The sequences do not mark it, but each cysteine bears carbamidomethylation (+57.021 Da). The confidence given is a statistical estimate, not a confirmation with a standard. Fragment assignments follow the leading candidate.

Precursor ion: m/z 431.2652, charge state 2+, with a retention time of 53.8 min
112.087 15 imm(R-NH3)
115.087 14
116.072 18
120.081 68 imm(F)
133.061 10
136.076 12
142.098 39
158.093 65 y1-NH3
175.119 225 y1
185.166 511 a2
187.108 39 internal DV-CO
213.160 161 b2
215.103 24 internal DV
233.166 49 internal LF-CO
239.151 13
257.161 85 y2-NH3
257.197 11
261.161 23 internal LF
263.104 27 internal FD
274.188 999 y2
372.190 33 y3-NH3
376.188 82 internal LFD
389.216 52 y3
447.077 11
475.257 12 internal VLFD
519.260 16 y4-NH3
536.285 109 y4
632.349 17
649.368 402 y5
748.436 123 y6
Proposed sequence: IVLFDVR
Confidence in the match: almost certain, 99%
Alternative assignments: n/a
Calculated monoisotopic mass: 860.5120 Da; Error: +4.5 ppm; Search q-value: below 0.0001; Observed mass: 860.516 Da

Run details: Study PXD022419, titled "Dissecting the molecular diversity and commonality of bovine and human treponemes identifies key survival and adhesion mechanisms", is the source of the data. Recorded for this sample: material: cell pellet. Digest: trypsin. Which instrument? Q Exactive.